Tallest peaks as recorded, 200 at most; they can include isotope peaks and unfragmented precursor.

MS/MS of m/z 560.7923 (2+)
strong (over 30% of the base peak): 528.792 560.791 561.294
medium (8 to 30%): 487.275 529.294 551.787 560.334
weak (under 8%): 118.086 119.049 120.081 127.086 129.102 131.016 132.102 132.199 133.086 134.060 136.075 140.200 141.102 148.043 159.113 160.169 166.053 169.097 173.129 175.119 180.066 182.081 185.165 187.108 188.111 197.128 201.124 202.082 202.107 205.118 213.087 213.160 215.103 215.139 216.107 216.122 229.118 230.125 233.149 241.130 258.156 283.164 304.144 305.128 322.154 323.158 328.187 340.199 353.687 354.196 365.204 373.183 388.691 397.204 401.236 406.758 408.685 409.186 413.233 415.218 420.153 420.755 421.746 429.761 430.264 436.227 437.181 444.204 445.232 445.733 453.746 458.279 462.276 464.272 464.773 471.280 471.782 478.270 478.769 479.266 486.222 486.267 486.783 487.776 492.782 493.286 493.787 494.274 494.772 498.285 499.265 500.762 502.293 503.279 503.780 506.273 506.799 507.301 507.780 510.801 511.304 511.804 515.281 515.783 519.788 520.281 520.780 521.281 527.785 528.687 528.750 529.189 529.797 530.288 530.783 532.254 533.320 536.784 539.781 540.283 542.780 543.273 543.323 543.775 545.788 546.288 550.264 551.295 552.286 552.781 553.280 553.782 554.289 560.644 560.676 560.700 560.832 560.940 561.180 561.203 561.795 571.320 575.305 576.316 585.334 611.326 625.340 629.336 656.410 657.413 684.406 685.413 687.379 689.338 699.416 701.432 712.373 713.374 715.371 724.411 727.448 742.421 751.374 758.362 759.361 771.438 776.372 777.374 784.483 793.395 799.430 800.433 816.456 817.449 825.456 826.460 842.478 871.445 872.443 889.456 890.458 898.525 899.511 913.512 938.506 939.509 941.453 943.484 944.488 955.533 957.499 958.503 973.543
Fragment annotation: 166.05: y1 +M(+15.99) | 322.15: y2 +R | 437.18: y3 +D | 550.26: y4 +I | 353.69: y5²⁺ +R | 793.40: y6 +S | 397.20: y6²⁺ | 453.75: y7²⁺ +I | 503.28: y8²⁺ +V | 215.10: b2 +DV | 328.19: b3 +I | 415.22: b4 +S | 571.32: b5 +R | 684.41: b6 +I | 799.43: b7 +D | 955.53: b8 +R | 478.27: b8²⁺ | 148.04: y1-H2O | 258.16: y2-CH4SO | 304.14: y2-H2O | 305.13: y2-NH3 | 373.18: y3-CH4SO | 420.15: y3-NH3 | 486.27: y4-CH4SO | 532.25: y4-H2O | 689.34: y5-NH3 | 776.37: y6-NH3 | 365.20: y6-CH4SO²⁺ | 388.69: y6-NH3²⁺ | 842.48: y7-CH4SO | 889.46: y7-NH3 | 421.75: y7-CH4SO²⁺ | 445.23: y7-NH3²⁺ | 471.28: y8-CH4SO²⁺ | 494.27: y8-H2O²⁺ | 938.51: b8-NH3 | 187.11: a2 | 543.32: a5 | 656.41: a6 | 771.44: a7 | 528.79: precursor-CH4SO²⁺ | 551.79: precursor-H2O²⁺ | 560.79: precursor²⁺ | 188.11: a2 13C | 216.11: b2 13C | 323.16: y2 13C | 445.73: y7-NH3²⁺ 13C | 471.78: y8-CH4SO²⁺ 13C | 478.77: b8²⁺ 13C | 494.77: y8-H2O²⁺ 13C | 503.78: y8²⁺ 13C | 529.29: precursor-CH4SO²⁺ 13C | 529.80: precursor-CH4SO²⁺ 13C2 | 552.29: precursor-H2O²⁺ 13C | 657.41: a6 13C | 685.41: b6 13C | 777.37: y6-NH3 13C | 800.43: b7 13C | 890.46: y7-NH3 13C | 939.51: b8-NH3 13C
ID: DVISRIDRM(+15.99) (prob. 99%)
Modified residues: oxidation on M9
Formula: C45H81N15O16S
Explained intensity: 71%
Protein: Mediator of RNA polymerase II transcription subunit 27 (MED27, Q6P2C8)
Neutral mass: 1119.570 Da
Stretches of unproven order: none

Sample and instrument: The sample is from Homo sapiens. Recorded for this sample: strain: LP-1; material: cell line MHC class I immunopeptides; extract: 35% acetonitrile C18 elution. Was there a digestion step? No, the peptides were measured without protease treatment. For these measurements the instrument was Q Exactive and fragmentation was done by HCD.